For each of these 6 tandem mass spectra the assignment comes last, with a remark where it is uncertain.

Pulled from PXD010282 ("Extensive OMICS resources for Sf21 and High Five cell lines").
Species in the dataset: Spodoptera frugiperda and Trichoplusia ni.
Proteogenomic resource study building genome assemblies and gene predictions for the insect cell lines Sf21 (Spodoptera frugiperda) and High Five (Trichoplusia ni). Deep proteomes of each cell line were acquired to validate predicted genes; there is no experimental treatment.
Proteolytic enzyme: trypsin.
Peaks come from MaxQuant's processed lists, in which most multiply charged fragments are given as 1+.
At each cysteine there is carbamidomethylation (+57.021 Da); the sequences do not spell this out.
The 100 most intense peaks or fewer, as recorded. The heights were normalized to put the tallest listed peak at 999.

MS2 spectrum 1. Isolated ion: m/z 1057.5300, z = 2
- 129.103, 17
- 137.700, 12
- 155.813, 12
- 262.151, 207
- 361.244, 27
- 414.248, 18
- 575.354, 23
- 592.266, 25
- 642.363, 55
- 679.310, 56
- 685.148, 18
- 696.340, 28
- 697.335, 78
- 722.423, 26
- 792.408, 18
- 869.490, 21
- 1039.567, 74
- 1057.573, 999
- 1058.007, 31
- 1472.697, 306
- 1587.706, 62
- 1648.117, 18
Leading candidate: KVWLDPNEINEIANTN[Deamidated]SR
Confidence in the match: probable, 90%
Other possibilities: none close
Molecular formula: C91H144N26O32
Precursor mass error: +0.7 ppm
Peak identities:
262.15 y2
414.25 b3
592.27 y5
642.36 b5
679.31 y12-18^2
1472.70 y13
1587.71 y14

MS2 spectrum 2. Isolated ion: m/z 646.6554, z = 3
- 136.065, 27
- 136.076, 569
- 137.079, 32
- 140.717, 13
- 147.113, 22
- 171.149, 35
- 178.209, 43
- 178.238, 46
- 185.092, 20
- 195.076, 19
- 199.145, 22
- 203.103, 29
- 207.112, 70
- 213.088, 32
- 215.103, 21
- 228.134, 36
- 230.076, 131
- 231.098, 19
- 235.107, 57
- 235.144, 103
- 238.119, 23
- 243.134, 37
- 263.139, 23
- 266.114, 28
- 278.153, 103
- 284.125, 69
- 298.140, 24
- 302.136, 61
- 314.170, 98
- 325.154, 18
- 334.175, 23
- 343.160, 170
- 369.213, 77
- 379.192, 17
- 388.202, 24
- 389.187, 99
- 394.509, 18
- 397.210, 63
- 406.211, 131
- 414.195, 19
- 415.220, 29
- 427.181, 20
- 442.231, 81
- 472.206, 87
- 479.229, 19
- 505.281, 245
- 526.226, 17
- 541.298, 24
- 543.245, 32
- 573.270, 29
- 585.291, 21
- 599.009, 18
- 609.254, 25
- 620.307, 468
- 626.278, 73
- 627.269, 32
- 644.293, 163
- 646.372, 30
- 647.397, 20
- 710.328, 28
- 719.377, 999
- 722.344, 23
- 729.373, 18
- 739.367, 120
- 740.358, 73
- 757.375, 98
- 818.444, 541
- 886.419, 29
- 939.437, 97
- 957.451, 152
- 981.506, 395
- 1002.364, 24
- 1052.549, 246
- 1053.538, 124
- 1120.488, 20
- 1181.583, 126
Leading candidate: ETALN[Deamidated]NLEAYVVDVQMK
Confidence in the match: uncertain, 50%
Other possibilities: ETALNN[Deamidated]LEAYVVDVQMK (uncertain, 45%)
The fragments leave the site open.
Peak identities (best match):
136.08 imm. Y
137.08 imm. Y+i
147.11 y1
171.15 int(VV-28)
199.15 int(VV)
203.10 a2
207.11 int(AY-28)
213.09 b2-18
215.10 int(VD)
228.13 int(NL)
230.08 int(N[Deamidated]N)
231.10 b2
235.11 int(AY)
235.14 int(YV-28)
243.13 int(LE)
263.14 int(YV)
278.15 y2
284.13 b3-18
302.14 b3
314.17 int(LEA)
334.18 int(AYV)
343.16 int(LN[Deamidated]N)
388.20 y3-18
389.19 y3-17
397.21 b4-18
406.21 y3
415.22 b4
442.23 int(VDVQ)
472.21 int(N[Deamidated]NLE)
505.28 y4
620.31 y5
626.28 b6-18
627.27 b6-17
644.29 b6
719.38 y6
739.37 b7-18
740.36 b7-17
757.38 b7
818.44 y7
886.42 b8
939.44 b9-18
957.45 b9
981.51 y8
1052.55 y9
1181.58 y10

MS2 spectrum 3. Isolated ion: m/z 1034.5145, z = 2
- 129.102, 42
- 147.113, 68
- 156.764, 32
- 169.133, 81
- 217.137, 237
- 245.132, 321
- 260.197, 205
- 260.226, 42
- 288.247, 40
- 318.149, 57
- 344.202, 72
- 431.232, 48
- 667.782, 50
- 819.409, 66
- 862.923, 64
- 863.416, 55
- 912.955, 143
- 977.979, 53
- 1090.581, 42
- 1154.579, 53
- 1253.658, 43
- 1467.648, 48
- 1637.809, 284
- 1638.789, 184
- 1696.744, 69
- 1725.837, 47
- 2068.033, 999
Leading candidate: LMVSPDGDVTVTNDGATILK + a sodium ion in place of a proton (+21.982 Da) (site open)
Confidence in the match: uncertain, 40%
Other possibilities: none close
Peak identities:
129.10 y1-18
147.11 y1
217.14 a2
245.13 b2
260.20 y2
318.15 int(MVS)
344.20 b3
431.23 b4
819.41 y16^2
862.92 y17^2
977.98 y19^2
1253.66 y12
1637.81 y16
2068.03 prec

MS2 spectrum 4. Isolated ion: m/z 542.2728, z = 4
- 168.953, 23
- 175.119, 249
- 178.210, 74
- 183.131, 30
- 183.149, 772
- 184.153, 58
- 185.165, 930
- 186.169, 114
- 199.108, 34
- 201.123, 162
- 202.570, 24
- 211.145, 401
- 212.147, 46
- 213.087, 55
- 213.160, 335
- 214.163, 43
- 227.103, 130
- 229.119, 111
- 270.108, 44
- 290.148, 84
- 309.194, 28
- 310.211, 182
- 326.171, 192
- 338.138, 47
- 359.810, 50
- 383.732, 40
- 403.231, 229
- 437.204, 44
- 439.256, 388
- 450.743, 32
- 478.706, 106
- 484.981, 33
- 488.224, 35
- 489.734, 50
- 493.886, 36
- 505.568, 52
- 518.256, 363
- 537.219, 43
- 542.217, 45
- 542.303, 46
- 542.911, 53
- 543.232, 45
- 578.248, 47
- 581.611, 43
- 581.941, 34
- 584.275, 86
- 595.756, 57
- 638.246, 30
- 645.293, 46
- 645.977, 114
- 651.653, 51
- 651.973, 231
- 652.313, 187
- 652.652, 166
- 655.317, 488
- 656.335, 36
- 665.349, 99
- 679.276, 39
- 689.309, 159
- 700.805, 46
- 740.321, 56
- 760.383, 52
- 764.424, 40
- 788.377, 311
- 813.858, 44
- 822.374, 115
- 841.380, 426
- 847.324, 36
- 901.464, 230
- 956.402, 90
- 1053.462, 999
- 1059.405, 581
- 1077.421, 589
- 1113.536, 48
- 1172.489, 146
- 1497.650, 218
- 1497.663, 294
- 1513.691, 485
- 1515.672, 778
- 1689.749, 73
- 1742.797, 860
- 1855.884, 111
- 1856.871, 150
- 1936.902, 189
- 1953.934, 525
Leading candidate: no reliable match

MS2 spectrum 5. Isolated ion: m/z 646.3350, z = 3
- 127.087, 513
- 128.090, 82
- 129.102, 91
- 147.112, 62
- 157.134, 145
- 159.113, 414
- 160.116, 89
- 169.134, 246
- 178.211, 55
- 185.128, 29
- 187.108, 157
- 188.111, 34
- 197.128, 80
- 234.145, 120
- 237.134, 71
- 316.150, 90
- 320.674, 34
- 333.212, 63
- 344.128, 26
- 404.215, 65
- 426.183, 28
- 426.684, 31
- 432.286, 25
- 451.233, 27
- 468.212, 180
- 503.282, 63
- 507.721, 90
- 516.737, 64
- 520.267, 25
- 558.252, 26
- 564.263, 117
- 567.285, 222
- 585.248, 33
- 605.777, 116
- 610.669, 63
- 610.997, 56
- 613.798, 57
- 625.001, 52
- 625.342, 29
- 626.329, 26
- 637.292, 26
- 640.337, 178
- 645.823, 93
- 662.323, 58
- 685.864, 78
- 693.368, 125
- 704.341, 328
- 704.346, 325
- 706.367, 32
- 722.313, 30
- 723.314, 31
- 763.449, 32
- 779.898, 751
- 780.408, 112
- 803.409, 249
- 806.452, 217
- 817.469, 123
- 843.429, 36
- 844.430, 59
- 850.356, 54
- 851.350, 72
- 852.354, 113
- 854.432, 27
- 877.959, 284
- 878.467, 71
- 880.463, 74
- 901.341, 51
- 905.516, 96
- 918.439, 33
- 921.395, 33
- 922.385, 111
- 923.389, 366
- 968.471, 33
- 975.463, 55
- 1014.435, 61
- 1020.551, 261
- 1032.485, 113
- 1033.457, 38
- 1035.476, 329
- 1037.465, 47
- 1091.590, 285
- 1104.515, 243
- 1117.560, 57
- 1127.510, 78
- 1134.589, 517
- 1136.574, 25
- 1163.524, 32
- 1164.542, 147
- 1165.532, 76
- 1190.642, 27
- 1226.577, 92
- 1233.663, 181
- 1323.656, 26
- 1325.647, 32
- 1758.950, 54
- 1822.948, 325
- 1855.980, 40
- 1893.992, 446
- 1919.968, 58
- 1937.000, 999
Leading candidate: [Carbamyl]-APIRPDLVNDVHVSM[Oxidation]SK
Confidence in the match: favoured, 65%
Other possibilities: none close
Peak identities:
129.10 y1-18
147.11 y1
234.15 y2
404.22 y4-64
451.23 int(DVHV)
468.21 y4
503.28 y5-64
516.74 y9^2
567.29 y5
625.00 prec-64^3
640.34 prec-18^3
685.86 b12^2
693.37 b6
704.34 y6
803.41 y7
806.45 b7
843.43 b15-18^2
854.43 y8-64
905.52 b8
918.44 y8
1032.49 y9
1117.56 b10-17
1134.59 b10
1233.66 b11
1758.95 y16-64
1822.95 y16
1937.00 prec

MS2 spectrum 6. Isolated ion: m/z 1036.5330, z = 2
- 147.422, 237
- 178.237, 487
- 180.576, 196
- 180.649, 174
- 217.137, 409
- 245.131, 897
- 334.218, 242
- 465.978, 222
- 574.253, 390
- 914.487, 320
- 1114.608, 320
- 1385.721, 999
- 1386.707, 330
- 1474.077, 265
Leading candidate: MLVDDIGDVTVTNDGAT[Dehydrated]ILK
Confidence in the match: outside chance, 15%
Other possibilities: MLVDDIGDVTVT[Dehydrated]NDGATILK (outside chance, 15%); MLVDDIGDVTVTND[Dehydrated]GATILK (outside chance, 10%)
The fragments leave the site open.
Peak identities (best match):
217.14 a2
245.13 b2
574.25 b5
914.49 y9
1114.61 y11
1385.72 y14